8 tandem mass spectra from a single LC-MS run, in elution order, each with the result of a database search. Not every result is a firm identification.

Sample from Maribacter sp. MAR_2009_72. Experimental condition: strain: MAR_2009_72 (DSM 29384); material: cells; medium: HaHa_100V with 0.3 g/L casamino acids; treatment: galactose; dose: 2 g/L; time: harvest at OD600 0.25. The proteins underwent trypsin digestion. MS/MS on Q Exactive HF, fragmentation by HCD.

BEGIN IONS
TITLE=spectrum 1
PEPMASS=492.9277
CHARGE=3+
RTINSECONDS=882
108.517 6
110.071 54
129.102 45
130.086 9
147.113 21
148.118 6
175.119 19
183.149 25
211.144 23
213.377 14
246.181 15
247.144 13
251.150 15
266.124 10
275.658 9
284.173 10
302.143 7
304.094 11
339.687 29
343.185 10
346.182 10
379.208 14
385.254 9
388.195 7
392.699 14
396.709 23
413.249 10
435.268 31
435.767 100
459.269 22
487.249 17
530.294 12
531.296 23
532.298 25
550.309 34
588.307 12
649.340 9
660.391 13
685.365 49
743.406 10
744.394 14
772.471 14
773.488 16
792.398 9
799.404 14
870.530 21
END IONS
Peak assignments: y1 (175.119); y3 (346.182); y4 (459.269); y5 (588.307); y6 (685.365); y6^2+ (343.185); y7 (799.404); b3 (413.249); b4 (550.309); b4^2+ (275.658); b5^2+ (339.687); b6 (792.398); b6^2+ (396.709); b4-18 (532.298); b6-17^2+ (388.195); a3 (385.254); precursor-17^3+ (487.249); internal IH (251.150); internal HQ (266.124); internal IHQ (379.208); imm. H (110.071)
ID: RE[Methyl]IHQNPELGNR
Assignment confidence: moderate
Close rivals: R[Methyl]EIHQNPELGNR (very weak)
Same sequence; the site is what is uncertain.
Observed mass: 1475.761 Da

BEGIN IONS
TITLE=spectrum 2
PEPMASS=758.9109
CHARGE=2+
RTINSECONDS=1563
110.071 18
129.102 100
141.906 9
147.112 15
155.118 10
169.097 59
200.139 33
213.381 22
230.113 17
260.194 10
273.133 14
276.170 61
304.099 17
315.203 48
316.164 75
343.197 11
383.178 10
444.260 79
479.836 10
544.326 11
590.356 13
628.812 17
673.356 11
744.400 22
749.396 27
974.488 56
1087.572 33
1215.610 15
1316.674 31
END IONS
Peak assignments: y4 (544.326); y5 (673.356); y6 (744.400); y8 (974.488); y9 (1087.572); y10 (1215.610); y11 (1316.674); b2 (200.139); precursor-18^2+ (749.396); internal TQL (343.197)
ID: AKTQLTEAEQQIR as its M+1 isotope
Assignment confidence: very strong
Share of listed intensity explained: 29%
Observed mass: 1515.807 Da (M+1 peak)

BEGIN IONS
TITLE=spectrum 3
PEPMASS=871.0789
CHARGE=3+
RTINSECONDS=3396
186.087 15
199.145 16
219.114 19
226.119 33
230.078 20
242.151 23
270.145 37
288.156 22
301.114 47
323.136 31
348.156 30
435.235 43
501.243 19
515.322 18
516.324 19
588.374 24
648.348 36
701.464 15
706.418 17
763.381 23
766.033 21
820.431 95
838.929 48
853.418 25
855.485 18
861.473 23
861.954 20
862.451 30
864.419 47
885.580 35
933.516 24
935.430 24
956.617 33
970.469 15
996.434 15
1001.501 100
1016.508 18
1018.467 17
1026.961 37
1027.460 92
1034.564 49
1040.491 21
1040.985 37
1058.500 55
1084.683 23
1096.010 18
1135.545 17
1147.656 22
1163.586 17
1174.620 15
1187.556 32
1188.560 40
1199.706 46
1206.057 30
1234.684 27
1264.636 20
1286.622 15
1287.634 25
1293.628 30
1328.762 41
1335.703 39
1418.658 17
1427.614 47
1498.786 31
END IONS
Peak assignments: y3 (435.235); y12 (1418.658); y17^2+ (1027.460); b2 (199.145)
ID: VVNNKPDFEFMVEGHTDDVPYR as its M+3 isotope
Assignment confidence: very weak
Observed mass: 2610.215 Da (M+3 peak)

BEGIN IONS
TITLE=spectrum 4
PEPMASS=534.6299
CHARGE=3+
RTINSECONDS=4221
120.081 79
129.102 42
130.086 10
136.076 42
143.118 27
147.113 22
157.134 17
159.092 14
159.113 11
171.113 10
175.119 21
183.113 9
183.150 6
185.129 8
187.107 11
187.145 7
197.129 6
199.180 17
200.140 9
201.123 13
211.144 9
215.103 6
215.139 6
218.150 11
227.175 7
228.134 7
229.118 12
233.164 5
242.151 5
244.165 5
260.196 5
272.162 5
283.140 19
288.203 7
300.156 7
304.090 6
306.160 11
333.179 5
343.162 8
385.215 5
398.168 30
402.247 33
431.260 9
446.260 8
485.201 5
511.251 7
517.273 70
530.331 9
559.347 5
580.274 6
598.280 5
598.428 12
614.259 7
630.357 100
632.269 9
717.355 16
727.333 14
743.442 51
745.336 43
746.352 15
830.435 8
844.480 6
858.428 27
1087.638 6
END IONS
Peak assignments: y1 (175.119); y2 (288.203); y3 (402.247); y4 (517.273); y5 (630.357); y6 (743.442); b2 (211.144); b5 (511.251); b6 (598.280); b8 (858.428); y3-17 (385.215); b6-18 (580.274); b7-18 (727.333); a2 (183.150); a8 (830.435); internal II-28 (199.180); internal NI-28 (200.140); internal LD-28 (201.123); internal II (227.175); internal NI (228.134); internal LD (229.118); internal PGQ (283.140); internal LDN (343.162); internal PGQD (398.168); internal PGQDS (485.201); internal PGQDSF (632.269); imm. F (120.081)
ID: IPGQDSFIILDNIR as its M+1 isotope
Assignment confidence: very strong
Share of listed intensity explained: 57%
Observed mass: 1600.868 Da (M+1 peak)

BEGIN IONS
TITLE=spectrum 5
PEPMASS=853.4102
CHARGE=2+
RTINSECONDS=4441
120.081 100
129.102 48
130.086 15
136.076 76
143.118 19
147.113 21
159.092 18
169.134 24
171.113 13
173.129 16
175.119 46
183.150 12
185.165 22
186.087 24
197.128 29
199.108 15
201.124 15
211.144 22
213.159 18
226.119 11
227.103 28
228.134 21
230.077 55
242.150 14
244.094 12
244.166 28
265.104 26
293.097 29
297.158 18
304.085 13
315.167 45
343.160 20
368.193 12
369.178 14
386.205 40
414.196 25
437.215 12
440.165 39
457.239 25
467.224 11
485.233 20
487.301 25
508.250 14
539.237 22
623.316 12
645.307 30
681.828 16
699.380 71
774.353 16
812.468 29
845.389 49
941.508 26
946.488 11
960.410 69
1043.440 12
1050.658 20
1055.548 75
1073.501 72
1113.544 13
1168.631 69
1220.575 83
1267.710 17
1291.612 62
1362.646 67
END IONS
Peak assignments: y1 (175.119); y3 (437.215); y4 (508.250); y5 (645.307); y6 (774.353); y7 (845.389); y8 (960.410); y9 (1073.501); y10 (1220.575); y11 (1291.612); y12 (1362.646); y12^2+ (681.828); b3 (230.077); b4 (343.160); b5 (414.196); b6 (485.233); b6-18 (467.224); a4 (315.167); a5 (386.205); a6 (457.239); internal GGI (228.134); internal GIA (242.150); imm. F (120.081)
ID: N[Deamidated]GGIAAFIDAEHAFDR as its M+1 isotope
Assignment confidence: strong
Share of listed intensity explained: 47%
Observed mass: 1704.806 Da (M+1 peak)

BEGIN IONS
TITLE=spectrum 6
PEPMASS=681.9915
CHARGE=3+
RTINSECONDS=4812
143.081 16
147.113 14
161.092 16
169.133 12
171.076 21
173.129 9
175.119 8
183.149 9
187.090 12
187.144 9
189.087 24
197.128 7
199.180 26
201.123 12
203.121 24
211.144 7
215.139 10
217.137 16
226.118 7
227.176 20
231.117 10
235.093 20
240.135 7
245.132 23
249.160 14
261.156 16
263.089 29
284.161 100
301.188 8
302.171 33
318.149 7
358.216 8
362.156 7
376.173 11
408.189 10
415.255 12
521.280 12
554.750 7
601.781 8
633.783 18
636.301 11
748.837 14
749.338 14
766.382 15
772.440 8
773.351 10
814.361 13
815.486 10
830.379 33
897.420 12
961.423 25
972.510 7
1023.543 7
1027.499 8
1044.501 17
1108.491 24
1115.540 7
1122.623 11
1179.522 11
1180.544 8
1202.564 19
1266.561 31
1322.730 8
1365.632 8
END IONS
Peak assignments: y1 (147.113); y2 (261.156); y3 (408.189); y4 (521.280); y5 (636.301); y7 (830.379); y8 (961.423); y9 (1108.491); y9^2+ (554.750); y10 (1179.522); y11 (1266.561); y11^2+ (633.783); y12 (1365.632); y13^2+ (748.837); y14^2+ (814.361); b2 (189.087); b3 (302.171); b4 (415.255); y7-64 (766.382); y8-64 (897.420); y11-64 (1202.564); y11-64^2+ (601.781); b2-18 (171.076); b3-18 (284.161); a2 (161.092); internal TL-28 (187.144); internal TL-18 (197.128); internal LL-28 (199.180); internal MV-28 (203.121); internal TL (215.139); internal LM-28 (217.137); internal LL (227.176); internal MV (231.117); internal MM-28 (235.093); internal LM (245.132); internal MM (263.089); internal MVS (318.149); internal LLM (358.216); internal MMV (362.156); internal LMM (376.173); y13^2+ 13C (749.338)
ID: STLLMMVSAFMGHDLM[Oxidation]NK as its M+2 isotope
Assignment confidence: very strong
Share of listed intensity explained: 77%
Observed mass: 2042.953 Da (M+2 peak)

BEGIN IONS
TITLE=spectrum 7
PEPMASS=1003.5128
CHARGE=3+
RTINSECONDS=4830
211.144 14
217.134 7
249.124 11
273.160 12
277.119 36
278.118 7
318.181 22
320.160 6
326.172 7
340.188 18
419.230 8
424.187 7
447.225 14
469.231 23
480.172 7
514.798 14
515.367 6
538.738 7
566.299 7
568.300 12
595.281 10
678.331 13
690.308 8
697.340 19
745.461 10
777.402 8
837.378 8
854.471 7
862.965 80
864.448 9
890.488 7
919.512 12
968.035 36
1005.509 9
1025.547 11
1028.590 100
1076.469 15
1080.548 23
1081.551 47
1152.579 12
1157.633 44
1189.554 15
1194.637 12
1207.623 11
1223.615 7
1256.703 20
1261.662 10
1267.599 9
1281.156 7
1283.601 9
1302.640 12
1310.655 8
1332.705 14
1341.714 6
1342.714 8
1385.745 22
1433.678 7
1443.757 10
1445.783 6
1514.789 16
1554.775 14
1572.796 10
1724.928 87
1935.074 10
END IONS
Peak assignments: y4 (515.367); y6 (745.461); y8 (1028.590); y8^2+ (514.798); y9 (1157.633); y10 (1256.703); y11 (1385.745); y12 (1514.789); y14 (1724.928); y14^2+ (862.965); y15^2+ (919.512); y16 (1935.074); y16^2+ (968.035); y17^2+ (1025.547); y20^2+ (1207.623); y21^2+ (1281.156); b3 (318.181); b4 (447.225); b11 (1283.601); a4 (419.230); internal PI (211.144); internal FE-28 (249.124); internal FE (277.119); internal DPI (326.172); internal PIE (340.188); internal FEF (424.187); internal PIEE (469.231); internal SNYD (480.172); internal PIEEV (568.300); internal PIEEVE (697.340)
ID: GLFEFSNYDPIPIEEVEPWTEIVKR as its M+1 isotope
Assignment confidence: weak
Close rivals: GLFEFSNYDPIPLEEVEPWTEIVKR as its M+1 isotope (weak)
These differ only by I and L, which have the same mass.
Observed mass: 3007.517 Da (M+1 peak)

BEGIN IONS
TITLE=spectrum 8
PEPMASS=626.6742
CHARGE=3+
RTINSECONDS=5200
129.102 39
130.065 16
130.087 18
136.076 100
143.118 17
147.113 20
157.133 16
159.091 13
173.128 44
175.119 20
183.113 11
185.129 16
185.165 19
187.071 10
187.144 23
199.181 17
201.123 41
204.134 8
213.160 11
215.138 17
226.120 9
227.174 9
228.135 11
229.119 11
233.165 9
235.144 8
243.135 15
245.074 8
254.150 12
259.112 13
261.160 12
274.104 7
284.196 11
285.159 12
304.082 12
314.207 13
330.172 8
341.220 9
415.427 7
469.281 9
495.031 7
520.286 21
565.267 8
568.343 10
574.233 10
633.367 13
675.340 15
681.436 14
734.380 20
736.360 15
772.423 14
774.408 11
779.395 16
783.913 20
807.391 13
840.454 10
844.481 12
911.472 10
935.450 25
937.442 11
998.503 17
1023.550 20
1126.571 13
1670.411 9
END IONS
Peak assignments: y1 (147.113); y4 (520.286); y6 (736.360); y7 (807.391); y9 (935.450); b2 (185.129); b6 (469.281); b7 (568.343); b8 (681.436); b9 (844.481); y1-18 (129.102); y1-17 (130.087); a2 (157.133); internal GVA (228.135); internal AVL (284.196); internal AGGV (285.159); imm. Y (136.076)
ID: LAGGVAVLYVGAASEVE[Methyl]MK
Assignment confidence: moderate
Close rivals: LAGGVAVLYVGAASE[Methyl]VEMK (very weak)
Same sequence; the site is what is uncertain.
Observed mass: 1877.001 Da